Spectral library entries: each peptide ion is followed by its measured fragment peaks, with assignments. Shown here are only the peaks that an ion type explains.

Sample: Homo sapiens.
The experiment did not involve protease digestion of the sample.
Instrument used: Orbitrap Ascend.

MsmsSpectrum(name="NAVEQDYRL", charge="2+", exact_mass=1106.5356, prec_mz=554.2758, msms={136.076: (4.51, "Y immonium"), 158.093: (26.56, "a2"), 186.088: (9.76, "b2"), 201.123: (3.85, "internal-VE-CO"), 229.118: (3.92, "internal-VE"), 267.145: (3.66, "b3-H2O"), 268.129: (4.79, "b3-NH3"), 285.156: (21.03, "b3"), 288.203: (2.84, "y2"), 412.200: (2.31, "y6++"), 451.267: (29.71, "y3"), 488.745: (2.42, "y8-NH3++"), 566.293: (10.82, "y4"), 677.326: (3.65, "y5-NH3"), 694.352: (31.42, "y5"), 805.381: (12.23, "y6-H2O"), 823.395: (100.00, "y6"), 922.464: (71.09, "y7"), 993.500: (38.77, "y8")})
Confidence: very high

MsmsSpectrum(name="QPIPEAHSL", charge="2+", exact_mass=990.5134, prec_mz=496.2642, msms={110.071: (7.59, "H immonium"), 132.102: (5.61, "y1"), 201.124: (5.24, "y2-H2O"), 208.108: (7.47, "b2-H2O"), 209.092: (5.53, "b2-NH3"), 219.134: (6.85, "y2"), 321.193: (3.77, "b3-H2O"), 356.194: (4.93, "y3"), 427.230: (7.79, "y4"), 430.718: (6.43, "b8++"), 435.200: (7.12, "internal-PEAH"), 618.323: (11.11, "b6-H2O"), 635.315: (4.68, "y6-H2O"), 653.326: (100.00, "y6"), 755.383: (17.99, "b7-H2O"), 766.413: (4.56, "y7"), 842.419: (8.59, "b8-H2O")})
Confidence: very high

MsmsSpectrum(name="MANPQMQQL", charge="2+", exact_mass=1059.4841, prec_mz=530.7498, msms={132.102: (37.18, "y1"), 175.090: (39.38, "a2"), 203.085: (25.39, "b2"), 242.150: (94.29, "y2-H2O"), 243.134: (100.00, "y2-NH3"), 260.161: (19.45, "y2"), 317.128: (84.23, "b3"), 340.162: (27.17, "internal-NPQ"), 357.159: (32.40, "internal-PQM"), 370.208: (20.56, "y3-H2O"), 371.192: (18.90, "y3-NH3"), 485.216: (53.27, "internal-PQMQ"), 502.236: (19.58, "y4-NH3"), 525.213: (31.45, "b5-NH3"), 542.240: (78.91, "b5"), 613.274: (14.29, "internal-PQMQQ"), 656.251: (27.91, "b6-NH3"), 673.279: (57.37, "b6"), 744.371: (40.92, "y6"), 784.312: (23.78, "b7-NH3"), 801.346: (30.59, "b7"), 912.371: (23.79, "b8-NH3")})
Confidence: very high

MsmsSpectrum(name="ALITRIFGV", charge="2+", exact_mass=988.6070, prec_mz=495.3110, msms={120.081: (43.97, "F immonium"), 157.134: (23.75, "a2"), 175.109: (2.94, "y2"), 185.129: (5.37, "b2"), 403.250: (4.46, "y7++"), 555.362: (8.05, "b5"), 591.363: (3.83, "y5"), 668.447: (6.50, "b6"), 692.409: (55.08, "y6"), 805.494: (100.00, "y7"), 815.515: (7.16, "b7"), 872.539: (6.29, "b8"), 918.570: (4.61, "y8")})
Confidence: very high

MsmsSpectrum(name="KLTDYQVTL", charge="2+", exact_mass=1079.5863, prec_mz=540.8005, msms={132.102: (19.58, "y1"), 136.076: (31.79, "Y immonium"), 215.139: (37.57, "y2-H2O"), 233.150: (58.54, "y2"), 375.195: (10.35, "b6++"), 458.263: (13.20, "b4"), 475.254: (14.26, "b8++"), 621.327: (22.58, "b5"), 732.363: (12.84, "b6-NH3"), 749.382: (53.61, "b6"), 820.458: (12.13, "a7"), 830.439: (8.54, "b7-H2O"), 831.425: (13.77, "b7-NH3"), 848.452: (100.00, "b7"), 931.487: (13.88, "b8-H2O"), 949.501: (18.48, "b8")})
Confidence: very high